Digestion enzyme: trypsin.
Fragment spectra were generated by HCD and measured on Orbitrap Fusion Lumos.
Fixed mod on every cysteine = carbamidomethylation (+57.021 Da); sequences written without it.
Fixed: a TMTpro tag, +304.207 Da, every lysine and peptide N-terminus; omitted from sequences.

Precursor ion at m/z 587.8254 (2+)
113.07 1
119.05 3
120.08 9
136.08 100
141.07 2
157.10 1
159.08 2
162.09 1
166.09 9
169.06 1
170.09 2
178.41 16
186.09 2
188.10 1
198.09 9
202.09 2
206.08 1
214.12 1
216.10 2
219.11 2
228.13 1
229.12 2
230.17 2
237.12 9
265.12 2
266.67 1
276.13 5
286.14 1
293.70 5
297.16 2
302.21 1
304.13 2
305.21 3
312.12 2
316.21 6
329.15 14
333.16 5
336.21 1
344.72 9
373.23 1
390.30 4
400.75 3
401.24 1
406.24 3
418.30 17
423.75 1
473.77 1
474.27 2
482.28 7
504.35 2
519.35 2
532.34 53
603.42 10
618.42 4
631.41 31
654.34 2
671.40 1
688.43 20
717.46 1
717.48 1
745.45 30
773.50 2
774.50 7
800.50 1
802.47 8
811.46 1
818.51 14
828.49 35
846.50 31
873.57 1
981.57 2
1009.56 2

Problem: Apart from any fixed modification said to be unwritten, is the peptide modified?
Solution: None to report.

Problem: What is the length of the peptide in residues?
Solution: It contains 8 residues.

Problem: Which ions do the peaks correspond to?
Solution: y1 +F (166.09), y2 +Y (329.15), b1 +L (418.30), b2 +N (532.34), b3 +V (631.41), b4 +G (688.43), b5 +G (745.45), b6 +T (846.50), b7 +Y (1009.56), b4-NH3 (671.40), b6-H2O (828.49), a1 (390.30), a2 (504.35), a3 (603.42), a5 (717.46), a6 (818.51), a7 (981.57), internal GT-H2O (141.07), internal VG (157.10), internal GT (159.08), internal GGT-H2O (198.09), internal NV (214.12), internal GGT (216.10), internal TY-CO (237.12), internal TY (265.12), immonium F (120.08), immonium Y (136.08), cleaved tag (305.21)

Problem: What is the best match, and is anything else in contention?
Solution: LNVGGTYF, 0.99

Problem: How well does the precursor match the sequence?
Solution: The theoretical m/z is 587.8250, which gives an error of +0.7 ppm.

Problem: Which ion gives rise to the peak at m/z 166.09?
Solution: The ion observed at m/z 166.09 is y1. It represents the last residue (F), charge 1+.

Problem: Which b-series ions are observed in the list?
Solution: b1, b2, b3, b4, b5, b6 and b7.